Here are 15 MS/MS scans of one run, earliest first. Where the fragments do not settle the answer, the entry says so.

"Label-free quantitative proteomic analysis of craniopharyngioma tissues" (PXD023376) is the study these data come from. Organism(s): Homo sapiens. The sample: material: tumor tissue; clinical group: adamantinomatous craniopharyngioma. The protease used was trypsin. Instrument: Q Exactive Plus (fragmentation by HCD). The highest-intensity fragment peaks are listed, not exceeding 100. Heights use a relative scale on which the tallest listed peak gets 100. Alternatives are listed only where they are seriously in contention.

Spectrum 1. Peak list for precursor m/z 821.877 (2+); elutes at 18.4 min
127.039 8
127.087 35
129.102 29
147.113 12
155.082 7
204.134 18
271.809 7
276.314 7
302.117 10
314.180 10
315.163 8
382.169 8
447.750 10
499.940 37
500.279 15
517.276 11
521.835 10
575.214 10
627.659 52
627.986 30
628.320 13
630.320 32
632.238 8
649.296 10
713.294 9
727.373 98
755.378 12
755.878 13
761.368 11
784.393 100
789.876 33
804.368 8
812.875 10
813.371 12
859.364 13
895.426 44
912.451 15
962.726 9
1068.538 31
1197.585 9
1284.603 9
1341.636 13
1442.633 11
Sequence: GPM[Oxidation]GSEGVQGPP[Oxidation]GQQGK
Confidence: medium
Observed mass: 1641.739 Da
Peak labels: a2 at 127.087, y1-18 at 129.102, y1 at 147.113, b2 at 155.082, y2 at 204.134, b3 at 302.117, y3-18 at 314.180, y3-17 at 315.163, b5-64 at 382.169, y5 at 517.276, b6 at 575.214, y6 at 630.320, b7 at 632.238, b8-18 at 713.294, y7 at 727.373, y8 at 784.393, precursor-64^2+ at 789.876, precursor-18^2+ at 812.875, precursor-17^2+ at 813.371, b9 at 859.364, y9-17 at 895.426, y9 at 912.451, y11 at 1068.538, y12 at 1197.585, y13 at 1284.603, y14 at 1341.636

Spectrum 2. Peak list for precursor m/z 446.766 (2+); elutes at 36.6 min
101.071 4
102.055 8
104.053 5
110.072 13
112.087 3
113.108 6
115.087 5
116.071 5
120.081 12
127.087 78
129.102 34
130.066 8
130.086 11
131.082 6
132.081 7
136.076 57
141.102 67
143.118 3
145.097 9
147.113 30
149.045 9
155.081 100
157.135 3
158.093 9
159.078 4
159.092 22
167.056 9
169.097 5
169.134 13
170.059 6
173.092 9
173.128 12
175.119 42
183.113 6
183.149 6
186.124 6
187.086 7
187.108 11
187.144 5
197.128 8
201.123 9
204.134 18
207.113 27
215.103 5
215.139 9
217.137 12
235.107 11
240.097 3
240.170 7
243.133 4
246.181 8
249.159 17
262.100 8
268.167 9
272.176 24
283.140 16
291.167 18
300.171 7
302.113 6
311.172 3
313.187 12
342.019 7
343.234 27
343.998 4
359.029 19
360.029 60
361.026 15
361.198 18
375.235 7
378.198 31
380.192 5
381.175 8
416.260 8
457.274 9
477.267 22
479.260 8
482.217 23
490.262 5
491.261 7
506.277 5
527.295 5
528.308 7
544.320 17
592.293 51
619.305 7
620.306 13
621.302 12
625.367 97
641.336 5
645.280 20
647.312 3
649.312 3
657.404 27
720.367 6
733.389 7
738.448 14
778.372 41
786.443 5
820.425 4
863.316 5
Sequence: GPLPANPVK
Confidence: high
Molecular formula: C41H69N11O11 | From protein: Dipeptidyl peptidase 2 (DPP7, Q9UHL4) | Observed mass: 891.517 Da
Peak labels: a2 at 127.087, y1-18 at 129.102, y1-17 at 130.086, y1 at 147.113, b2 at 155.081, a3 at 240.170, y2 at 246.181, b3 at 268.167, int. PAN at 283.140, int. NPV at 311.172, y6^2+ at 313.187, y3 at 343.234, int. PANP at 380.192, y4 at 457.274, int. PANPV at 479.260, y5 at 528.308, y6 at 625.367, y7 at 738.448

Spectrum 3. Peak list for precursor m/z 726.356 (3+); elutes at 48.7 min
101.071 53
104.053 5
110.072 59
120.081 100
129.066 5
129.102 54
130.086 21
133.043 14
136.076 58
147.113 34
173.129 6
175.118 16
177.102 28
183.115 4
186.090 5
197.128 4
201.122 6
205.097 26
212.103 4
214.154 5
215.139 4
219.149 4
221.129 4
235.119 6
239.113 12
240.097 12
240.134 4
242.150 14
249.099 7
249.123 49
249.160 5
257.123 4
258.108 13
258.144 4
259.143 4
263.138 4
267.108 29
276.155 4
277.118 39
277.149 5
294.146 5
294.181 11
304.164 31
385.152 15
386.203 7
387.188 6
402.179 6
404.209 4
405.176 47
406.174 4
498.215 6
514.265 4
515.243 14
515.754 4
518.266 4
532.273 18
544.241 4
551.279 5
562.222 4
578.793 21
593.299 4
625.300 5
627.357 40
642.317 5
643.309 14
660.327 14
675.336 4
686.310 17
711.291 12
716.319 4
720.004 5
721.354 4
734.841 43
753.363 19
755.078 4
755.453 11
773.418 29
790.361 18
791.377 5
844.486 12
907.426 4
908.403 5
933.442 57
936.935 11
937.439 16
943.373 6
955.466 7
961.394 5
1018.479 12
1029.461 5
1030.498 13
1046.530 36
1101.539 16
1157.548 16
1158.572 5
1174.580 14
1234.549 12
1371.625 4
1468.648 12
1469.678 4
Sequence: GFVYLQPHSEHQGVVYC[Carbamidomethyl]R isolated at M+1
Confidence: fairly high
Molecular formula: C98H142N28O27S | From protein: Platelet-derived growth factor receptor-like protein (PDGFRL, Q15198) | Observed mass: 2176.046 Da (M+1 peak)
Peak labels: imm. Q at 101.071, imm. H at 110.072, imm. F at 120.081, imm. C(cam) at 133.043, imm. Y at 136.076, y1 at 175.118, a2 at 177.102, b2 at 205.097, b3 at 304.164, y3 at 498.215, y11^2+ at 686.310, precursor-18^3+ at 720.004, y12^2+ at 734.841, y6 at 753.363, y13-17^2+ at 790.361, y15^2+ at 936.935, y15^2+ isotope at 937.439, y8 at 1018.479, b10 at 1158.572, y10 at 1234.549, y11 at 1371.625, y12 at 1468.648

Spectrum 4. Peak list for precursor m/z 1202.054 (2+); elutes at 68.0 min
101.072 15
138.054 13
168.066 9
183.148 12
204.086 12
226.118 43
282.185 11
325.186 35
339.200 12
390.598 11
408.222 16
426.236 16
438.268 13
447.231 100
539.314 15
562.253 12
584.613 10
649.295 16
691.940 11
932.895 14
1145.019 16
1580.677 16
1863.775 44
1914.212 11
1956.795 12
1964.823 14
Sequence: IPQVTPADSGEYVC[Carbamidomethyl]HVSN[Deamidated]GAGSR isolated at M+1
Confidence: low
Observed mass: 2402.093 Da (M+1 peak)
Peak labels: imm. Q at 101.072, a2 at 183.148, int. PQ at 226.118, int. PQV at 325.186, b3 at 339.200, b4 at 438.268, y5 at 447.231, b5 at 539.314, y6 at 562.253, y7 at 649.295, y22^2+ at 1145.019, y15 at 1580.677, y18 at 1863.775, y19 at 1964.823

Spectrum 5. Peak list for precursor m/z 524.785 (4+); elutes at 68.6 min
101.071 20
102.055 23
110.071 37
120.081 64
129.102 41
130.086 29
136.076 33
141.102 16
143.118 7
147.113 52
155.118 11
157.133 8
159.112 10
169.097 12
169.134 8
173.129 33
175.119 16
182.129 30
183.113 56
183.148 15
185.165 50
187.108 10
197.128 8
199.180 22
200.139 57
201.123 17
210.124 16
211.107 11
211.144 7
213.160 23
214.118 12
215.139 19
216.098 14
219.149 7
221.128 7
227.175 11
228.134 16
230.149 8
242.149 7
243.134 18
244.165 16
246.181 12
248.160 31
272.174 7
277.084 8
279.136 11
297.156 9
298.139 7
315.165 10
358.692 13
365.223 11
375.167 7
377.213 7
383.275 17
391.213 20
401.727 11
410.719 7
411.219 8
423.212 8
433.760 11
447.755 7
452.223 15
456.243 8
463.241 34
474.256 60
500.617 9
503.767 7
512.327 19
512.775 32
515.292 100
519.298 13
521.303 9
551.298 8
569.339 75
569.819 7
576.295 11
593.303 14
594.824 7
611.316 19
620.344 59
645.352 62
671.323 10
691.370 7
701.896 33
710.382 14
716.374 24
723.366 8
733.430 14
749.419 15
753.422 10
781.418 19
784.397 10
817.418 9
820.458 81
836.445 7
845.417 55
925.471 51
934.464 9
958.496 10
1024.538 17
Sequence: RLLEGM[Oxidation]ELIVSQVHPETK isolated at M+1
Confidence: high
Molecular formula: C91H155N25O29S | From protein: Prolactin (PRL, P01236) | Observed mass: 2095.111 Da (M+1 peak)
Peak labels: imm. Q at 101.071, imm. E at 102.055, imm. H at 110.071, y1-18 at 129.102, y1-17 at 130.086, y1 at 147.113, y2-18 at 230.149, y2 at 248.160, y5-18^2+ at 297.156, int. VSQ at 315.165, b6^2+ at 358.692, b3 at 383.275, y7-18^2+ at 410.719, y7-18^2+ isotope at 411.219, b7^2+ at 423.212, int. SQVH at 452.223, y4-18 at 456.243, y8^2+ at 463.241, y4 at 474.256, y9-18^2+ at 503.767, y9^2+ at 512.775, b5 at 569.339, y5-18 at 593.303, y5 at 611.316, b11-18^2+ at 620.344, y6 at 710.382, b6 at 716.374, b7-64 at 781.418, a7 at 817.418, b7 at 845.417, y8 at 925.471, b8 at 958.496, y9 at 1024.538

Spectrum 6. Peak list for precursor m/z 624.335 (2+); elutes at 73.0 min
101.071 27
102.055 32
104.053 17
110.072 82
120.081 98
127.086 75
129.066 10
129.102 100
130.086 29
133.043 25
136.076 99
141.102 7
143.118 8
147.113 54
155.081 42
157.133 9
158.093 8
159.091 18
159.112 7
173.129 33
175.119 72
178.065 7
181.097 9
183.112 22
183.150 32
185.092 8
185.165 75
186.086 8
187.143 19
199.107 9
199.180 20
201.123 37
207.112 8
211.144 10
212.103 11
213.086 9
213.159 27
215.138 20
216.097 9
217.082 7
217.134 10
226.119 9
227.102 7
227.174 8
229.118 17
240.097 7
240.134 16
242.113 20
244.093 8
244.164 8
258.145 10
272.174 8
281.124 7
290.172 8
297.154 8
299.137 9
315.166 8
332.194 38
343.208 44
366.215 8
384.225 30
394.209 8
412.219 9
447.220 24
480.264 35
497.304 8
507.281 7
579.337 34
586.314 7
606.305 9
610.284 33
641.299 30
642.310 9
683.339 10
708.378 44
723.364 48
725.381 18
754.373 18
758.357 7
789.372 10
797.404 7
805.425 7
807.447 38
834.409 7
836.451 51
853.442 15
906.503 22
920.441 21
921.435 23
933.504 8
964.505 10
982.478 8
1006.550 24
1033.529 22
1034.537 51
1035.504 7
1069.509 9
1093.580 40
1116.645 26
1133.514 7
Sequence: GPSGLLLYN[Deamidated]GQK
Confidence: high
Molecular formula: C56H90N14O18 | From protein: Agrin (AGRN, O00468) | Observed mass: 1246.655 Da
Peak labels: imm. Q at 101.071, a2 at 127.086, y1-18 at 129.102, y1-17 at 130.086, imm. Y at 136.076, y1 at 147.113, b2 at 155.081, b3 at 242.113, y2-17 at 258.145, b4-18 at 281.124, b4 at 299.137, y3-17 at 315.166, y3 at 332.194, a5 at 384.225, b5-18 at 394.209, b5 at 412.219, y4 at 447.220, y5 at 610.284, y6 at 723.364, y7 at 836.451, y9 at 1006.550, y10 at 1093.580

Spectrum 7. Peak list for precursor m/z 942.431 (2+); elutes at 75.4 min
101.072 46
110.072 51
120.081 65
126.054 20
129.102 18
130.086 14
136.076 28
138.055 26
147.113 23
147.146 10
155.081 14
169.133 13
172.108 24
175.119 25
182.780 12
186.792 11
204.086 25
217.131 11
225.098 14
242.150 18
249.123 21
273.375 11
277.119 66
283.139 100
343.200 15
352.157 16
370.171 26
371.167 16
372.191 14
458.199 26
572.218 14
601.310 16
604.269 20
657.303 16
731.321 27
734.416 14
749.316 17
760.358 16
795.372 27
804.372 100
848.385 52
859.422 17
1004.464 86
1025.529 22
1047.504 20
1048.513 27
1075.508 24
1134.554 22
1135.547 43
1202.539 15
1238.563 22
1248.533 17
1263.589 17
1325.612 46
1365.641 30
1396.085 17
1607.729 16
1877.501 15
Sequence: FEPGQSYAGVVQYSHSQ
Confidence: high
Molecular formula: C84H118N22O28 | From protein: Collagen alpha-1(VI) chain (COL6A1, P12109) | Observed mass: 1882.847 Da
Peak labels: imm. Q at 101.072, imm. H at 110.072, imm. F at 120.081, imm. Y at 136.076, int. PG at 155.081, int. SH at 225.098, a2 at 249.123, b2 at 277.119, int. PGQ at 283.139, int. PGQS at 370.171, y3 at 371.167, y4 at 458.199, int. PGQSYA at 604.269, y6-18 at 731.321, y6 at 749.316, y15-18^2+ at 795.372, y15^2+ at 804.372, y7 at 848.385, y9 at 1004.464, y10 at 1075.508, b11 at 1135.547, y11 at 1238.563, b12 at 1263.589, y12 at 1325.612, y15 at 1607.729

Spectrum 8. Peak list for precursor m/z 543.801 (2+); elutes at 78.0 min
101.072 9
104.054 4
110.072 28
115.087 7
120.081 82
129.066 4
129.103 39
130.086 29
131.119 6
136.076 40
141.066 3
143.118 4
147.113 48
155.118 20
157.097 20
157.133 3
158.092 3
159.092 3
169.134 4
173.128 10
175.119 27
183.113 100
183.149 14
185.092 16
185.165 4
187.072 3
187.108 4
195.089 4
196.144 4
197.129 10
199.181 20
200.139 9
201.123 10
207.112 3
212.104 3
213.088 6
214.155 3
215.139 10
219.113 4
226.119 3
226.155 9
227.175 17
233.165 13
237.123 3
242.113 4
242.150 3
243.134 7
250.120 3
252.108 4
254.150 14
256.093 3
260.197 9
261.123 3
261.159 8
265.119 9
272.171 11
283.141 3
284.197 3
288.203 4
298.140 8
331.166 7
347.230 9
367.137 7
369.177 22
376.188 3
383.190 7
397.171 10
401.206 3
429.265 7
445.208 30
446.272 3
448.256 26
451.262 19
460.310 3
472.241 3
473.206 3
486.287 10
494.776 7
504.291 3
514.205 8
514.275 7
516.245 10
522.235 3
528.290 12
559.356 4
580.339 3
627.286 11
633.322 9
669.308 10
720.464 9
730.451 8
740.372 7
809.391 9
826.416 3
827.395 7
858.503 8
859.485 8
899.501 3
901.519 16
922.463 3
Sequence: N[Deamidated]GGHFLISIK
Confidence: high
Molecular formula: C50H79N13O14 | From protein: RNA 2'-O-methyltransferase FBLL1 (FBLL1, A6NHQ2) | Observed mass: 1085.587 Da
Peak labels: imm. H at 110.072, imm. F at 120.081, y1-18 at 129.103, y1-17 at 130.086, y1 at 147.113, int. GGH at 252.108, y2 at 260.197, y3 at 347.230, b4 at 367.137, y7^2+ at 429.265, y4 at 460.310, y9^2+ at 486.287, b5 at 514.205, b6 at 627.286, y6 at 720.464, b7 at 740.372, b8-18 at 809.391, b8 at 827.395

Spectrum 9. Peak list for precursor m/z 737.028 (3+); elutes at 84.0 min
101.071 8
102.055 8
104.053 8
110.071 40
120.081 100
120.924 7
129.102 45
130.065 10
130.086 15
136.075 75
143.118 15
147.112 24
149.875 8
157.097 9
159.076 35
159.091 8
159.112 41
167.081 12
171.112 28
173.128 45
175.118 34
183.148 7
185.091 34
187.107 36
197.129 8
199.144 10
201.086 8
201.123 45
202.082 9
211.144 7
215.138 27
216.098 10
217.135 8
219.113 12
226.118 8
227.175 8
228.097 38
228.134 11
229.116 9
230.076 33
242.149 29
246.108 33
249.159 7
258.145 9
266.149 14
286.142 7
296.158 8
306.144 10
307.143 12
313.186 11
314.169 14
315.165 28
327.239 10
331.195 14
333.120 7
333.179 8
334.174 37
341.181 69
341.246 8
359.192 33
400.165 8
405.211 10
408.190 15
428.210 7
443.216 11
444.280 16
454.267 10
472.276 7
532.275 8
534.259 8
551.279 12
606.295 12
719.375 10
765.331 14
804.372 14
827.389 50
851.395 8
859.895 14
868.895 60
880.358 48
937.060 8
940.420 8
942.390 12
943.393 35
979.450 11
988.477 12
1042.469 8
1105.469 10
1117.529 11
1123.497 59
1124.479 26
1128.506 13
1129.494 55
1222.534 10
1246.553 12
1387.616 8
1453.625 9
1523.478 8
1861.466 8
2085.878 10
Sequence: TGSILPSVGSSVGSVN[Deamidated]GYHTC[Carbamidomethyl]K isolated at M+1
Confidence: fairly high
Molecular formula: C93H150N26O34S | From protein: Microtubule-actin cross-linking factor 1, isoforms 1/2/3/4/5 (MACF1, Q9UPN3) | Observed mass: 2208.062 Da (M+1 peak)
Peak labels: imm. H at 110.071, y1-18 at 129.102, y1-17 at 130.086, imm. Y at 136.075, y1 at 147.112, b2 at 159.076, b3-18 at 228.097, b3 at 246.108, int. GSI at 258.145, y2 at 307.143, a4 at 331.195, b4-18 at 341.181, b4 at 359.192, y3 at 408.190, int. PSVGS at 428.210, a5 at 444.280, b5-18 at 454.267, b5 at 472.276, y6 at 765.331, y17-18^2+ at 859.895, y17^2+ at 868.895, y7 at 880.358, y10-18 at 1105.469, y14 at 1453.625

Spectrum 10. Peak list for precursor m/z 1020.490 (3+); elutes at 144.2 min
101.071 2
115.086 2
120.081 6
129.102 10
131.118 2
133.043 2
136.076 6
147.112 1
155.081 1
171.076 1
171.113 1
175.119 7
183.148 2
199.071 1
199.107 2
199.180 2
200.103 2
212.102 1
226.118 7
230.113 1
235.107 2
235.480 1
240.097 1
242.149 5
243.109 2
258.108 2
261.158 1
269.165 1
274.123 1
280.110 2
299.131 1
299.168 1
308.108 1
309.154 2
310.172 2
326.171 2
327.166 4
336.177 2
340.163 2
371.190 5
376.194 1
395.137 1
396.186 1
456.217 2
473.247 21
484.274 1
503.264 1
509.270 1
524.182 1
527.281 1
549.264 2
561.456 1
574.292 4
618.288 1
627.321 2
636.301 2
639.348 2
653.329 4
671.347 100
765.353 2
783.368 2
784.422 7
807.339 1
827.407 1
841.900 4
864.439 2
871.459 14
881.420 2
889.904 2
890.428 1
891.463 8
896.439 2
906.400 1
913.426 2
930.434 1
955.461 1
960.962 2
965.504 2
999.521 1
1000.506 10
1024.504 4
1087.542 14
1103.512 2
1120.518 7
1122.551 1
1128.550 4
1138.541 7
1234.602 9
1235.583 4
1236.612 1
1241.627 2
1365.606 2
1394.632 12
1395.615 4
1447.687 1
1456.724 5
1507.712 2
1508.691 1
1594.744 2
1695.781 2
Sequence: EQKYSFLQNPQTSLC[Carbamidomethyl]FSESIPTPSNR isolated at M+1
Confidence: fairly high
Molecular formula: C133H204N36O45S | Observed mass: 3058.448 Da (M+1 peak)
Peak labels: imm. Q at 101.071, imm. F at 120.081, imm. C(cam) at 133.043, imm. Y at 136.076, int. PT-28 at 171.113, y1 at 175.119, int. PT at 199.107, int. NP at 212.102, int. PQ at 226.118, a2 at 230.113, int. SF at 235.107, b2-18 at 240.097, int. LQ at 242.149, int. QN at 243.109, b2 at 258.108, int. FL at 261.158, int. LC[Carbamidomethyl] at 274.123, int. C[Carbamidomethyl]F-28 at 280.110, int. C[Carbamidomethyl]F at 308.108, y6-18^2+ at 327.166, y6^2+ at 336.177, int. QNP at 340.163, y3 at 376.194, int. C[Carbamidomethyl]FS at 395.137, y4-17 at 456.217, y4 at 473.247, int. FLQN at 503.264, int. C[Carbamidomethyl]FSE at 524.182, int. PQTSL at 527.281, b4 at 549.264, y5 at 574.292, b5-18 at 618.288, b5 at 636.301, y6-18 at 653.329, y6 at 671.347, b6-18 at 765.353, b6 at 783.368, y7 at 784.422, y8 at 871.459, b7 at 896.439, y17^2+ at 960.962, y9 at 1000.506, b8 at 1024.504, y10 at 1087.542, b9 at 1138.541, y11 at 1234.602, b10 at 1235.583, y12 at 1394.632, b12-17 at 1447.687, y25-17^2+ at 1456.724, y13 at 1507.712, y14 at 1594.744, y15 at 1695.781

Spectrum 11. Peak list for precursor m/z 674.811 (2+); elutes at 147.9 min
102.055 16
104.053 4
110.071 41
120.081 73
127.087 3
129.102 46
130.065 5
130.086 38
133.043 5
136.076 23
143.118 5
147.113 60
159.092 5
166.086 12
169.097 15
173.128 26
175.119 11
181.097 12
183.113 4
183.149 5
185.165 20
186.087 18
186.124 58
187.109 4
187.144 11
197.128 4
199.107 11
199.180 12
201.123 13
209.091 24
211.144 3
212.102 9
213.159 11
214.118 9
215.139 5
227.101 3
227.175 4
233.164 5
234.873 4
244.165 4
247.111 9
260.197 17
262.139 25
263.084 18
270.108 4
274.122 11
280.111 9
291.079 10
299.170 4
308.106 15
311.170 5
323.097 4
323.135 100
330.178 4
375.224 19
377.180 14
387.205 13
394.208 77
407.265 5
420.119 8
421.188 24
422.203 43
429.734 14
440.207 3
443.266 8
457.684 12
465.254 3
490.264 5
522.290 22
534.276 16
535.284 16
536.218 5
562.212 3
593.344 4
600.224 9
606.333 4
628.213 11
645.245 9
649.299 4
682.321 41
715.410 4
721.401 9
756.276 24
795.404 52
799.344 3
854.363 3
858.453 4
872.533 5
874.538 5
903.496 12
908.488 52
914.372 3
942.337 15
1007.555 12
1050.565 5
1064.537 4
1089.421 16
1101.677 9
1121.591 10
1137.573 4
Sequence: C[Pyro-carbamidomethyl]FEAHQWFLK
Confidence: medium
Observed mass: 1347.607 Da
Peak labels: imm. E at 102.055, imm. H at 110.071, imm. F at 120.081, y1-18 at 129.102, y1-17 at 130.086, y1 at 147.113, imm. W at 159.092, y2 at 260.197, a2 at 263.084, b2 at 291.079, y3 at 407.265, b3 at 420.119, y6^2+ at 429.734, y7^2+ at 465.254, y4 at 593.344, a5 at 600.224, b5 at 628.213, y5 at 721.401, b6 at 756.276, y6 at 858.453, b8 at 1089.421

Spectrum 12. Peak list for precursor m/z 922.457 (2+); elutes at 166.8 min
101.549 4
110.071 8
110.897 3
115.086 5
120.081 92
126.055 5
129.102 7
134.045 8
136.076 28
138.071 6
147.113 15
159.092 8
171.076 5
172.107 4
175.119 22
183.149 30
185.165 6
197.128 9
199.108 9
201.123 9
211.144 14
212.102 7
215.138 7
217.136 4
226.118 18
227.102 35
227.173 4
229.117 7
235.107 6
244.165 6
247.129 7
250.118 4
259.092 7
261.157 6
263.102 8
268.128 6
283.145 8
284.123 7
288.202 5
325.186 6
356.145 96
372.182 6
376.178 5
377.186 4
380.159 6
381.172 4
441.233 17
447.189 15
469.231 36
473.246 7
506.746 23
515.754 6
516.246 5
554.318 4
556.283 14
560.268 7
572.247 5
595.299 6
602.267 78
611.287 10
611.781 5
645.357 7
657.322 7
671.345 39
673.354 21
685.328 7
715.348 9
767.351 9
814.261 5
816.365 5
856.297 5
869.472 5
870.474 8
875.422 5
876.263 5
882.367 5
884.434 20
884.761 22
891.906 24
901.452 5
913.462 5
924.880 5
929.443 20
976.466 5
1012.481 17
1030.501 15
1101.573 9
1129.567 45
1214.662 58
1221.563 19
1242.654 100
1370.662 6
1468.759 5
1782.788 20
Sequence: RGNEDIMITVIPEEID
Confidence: high
Molecular formula: C78H130N20O29S | From protein: Serine protease HTRA1 (HTRA1, Q92743) | Observed mass: 1842.899 Da
Peak labels: y1 at 134.045, y2-18 at 229.117, y2 at 247.129, int. PEE at 356.145, int. IPEE at 469.231, int. DIMI at 473.246, b9-18^2+ at 506.746, b9^2+ at 515.754, b10-18^2+ at 556.283, b5 at 572.247, y5 at 602.267, b6 at 685.328, y6 at 715.348, b7 at 816.365, a8 at 901.452, precursor-18^2+ at 913.462, b8 at 929.443, b9-18 at 1012.481, b9 at 1030.501, a10 at 1101.573, b10 at 1129.567, a11 at 1214.662, b11 at 1242.654, b13 at 1468.759

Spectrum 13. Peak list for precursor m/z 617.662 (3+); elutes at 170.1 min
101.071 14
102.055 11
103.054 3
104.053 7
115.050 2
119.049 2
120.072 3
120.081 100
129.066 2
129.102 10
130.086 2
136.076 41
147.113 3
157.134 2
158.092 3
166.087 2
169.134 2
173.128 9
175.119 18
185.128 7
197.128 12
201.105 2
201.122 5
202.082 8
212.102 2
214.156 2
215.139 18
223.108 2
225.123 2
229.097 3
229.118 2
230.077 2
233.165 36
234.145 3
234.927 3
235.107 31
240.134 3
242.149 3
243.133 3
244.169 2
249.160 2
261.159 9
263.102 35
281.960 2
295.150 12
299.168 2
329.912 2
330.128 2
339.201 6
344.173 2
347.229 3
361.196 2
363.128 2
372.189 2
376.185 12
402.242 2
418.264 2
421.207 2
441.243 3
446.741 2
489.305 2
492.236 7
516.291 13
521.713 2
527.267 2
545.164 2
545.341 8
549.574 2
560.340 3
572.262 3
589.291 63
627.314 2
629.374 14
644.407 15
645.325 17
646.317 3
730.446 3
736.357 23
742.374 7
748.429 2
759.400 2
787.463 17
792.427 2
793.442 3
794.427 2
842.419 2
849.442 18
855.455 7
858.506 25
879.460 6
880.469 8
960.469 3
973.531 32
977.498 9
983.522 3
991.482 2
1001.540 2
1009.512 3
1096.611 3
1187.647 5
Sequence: EIEKYPLQLFPMWR isolated at M+1
Confidence: high
Molecular formula: C89H132N20O21S | From protein: Metalloreductase STEAP4 (STEAP4, Q687X5) | Observed mass: 1849.964 Da (M+1 peak)
Peak labels: imm. Q at 101.071, a1 at 102.055, imm. M at 104.053, imm. F at 120.081, imm. Y at 136.076, y1-17 at 158.092, y1 at 175.119, int. LQ-28 at 214.156, a2 at 215.139, b2-18 at 225.123, int. LF-28 at 233.165, int. LQ at 242.149, b2 at 243.133, int. LF at 261.159, y4^2+ at 295.150, int. PLQ at 339.201, y2-17 at 344.173, y2 at 361.196, b6-17^2+ at 372.189, int. EKY at 421.207, y3 at 492.236, y4-17 at 572.262, y4 at 589.291, b5-18 at 645.325, b5-17 at 646.317, y5 at 736.357, b6-18 at 742.374, y6 at 849.442, b7-18 at 855.455, y7-17 at 960.469, a8 at 973.531, y7 at 977.498, b8-18 at 983.522, b8 at 1001.540, b9-18 at 1096.611, y9 at 1187.647

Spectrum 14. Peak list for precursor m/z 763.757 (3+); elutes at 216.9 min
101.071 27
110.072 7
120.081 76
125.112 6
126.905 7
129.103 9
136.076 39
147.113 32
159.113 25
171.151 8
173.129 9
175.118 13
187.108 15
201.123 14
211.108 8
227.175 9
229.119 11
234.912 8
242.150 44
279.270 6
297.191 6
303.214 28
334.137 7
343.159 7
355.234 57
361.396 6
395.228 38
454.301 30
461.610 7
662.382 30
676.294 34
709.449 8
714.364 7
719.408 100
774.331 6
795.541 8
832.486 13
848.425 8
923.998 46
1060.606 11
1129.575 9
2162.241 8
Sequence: LLQVPSSAFADVEVLGPAVTFK isolated at M+1
Confidence: fairly high
Molecular formula: C107H170N24O31 | From protein: Receptor-type tyrosine-protein phosphatase N2 (PTPRN2, Q92932) | Observed mass: 2288.249 Da (M+1 peak)
Peak labels: imm. Q at 101.071, imm. F at 120.081, y1-18 at 129.103, y1 at 147.113, int. VT-28 at 173.129, int. VT at 201.123, int. VE-18 at 211.108, b2 at 227.175, int. VE at 229.119, int. LQ at 242.150, int. FAD at 334.137, int. PSSA at 343.159, b3 at 355.234, y3 at 395.228, b4 at 454.301, y6 at 662.382, y7 at 719.408, y8 at 832.486, y10 at 1060.606, b11 at 1129.575

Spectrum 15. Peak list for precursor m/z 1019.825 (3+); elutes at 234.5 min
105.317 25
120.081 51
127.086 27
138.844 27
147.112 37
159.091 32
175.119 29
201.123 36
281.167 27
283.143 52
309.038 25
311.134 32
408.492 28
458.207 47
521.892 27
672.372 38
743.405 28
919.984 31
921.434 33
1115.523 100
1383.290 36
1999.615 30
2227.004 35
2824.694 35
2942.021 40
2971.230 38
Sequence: YFFVVEEDNTPLSVTVTPC[Carbamidomethyl]DAPLEWK isolated at M+1
Confidence: low
Observed mass: 3056.453 Da (M+1 peak)
Peak labels: imm. F at 120.081, y1 at 147.112, imm. W at 159.091, int. LS at 201.123, a2 at 283.143, b2 at 311.134, b3 at 458.207, y5 at 672.372, y6 at 743.405, y9 at 1115.523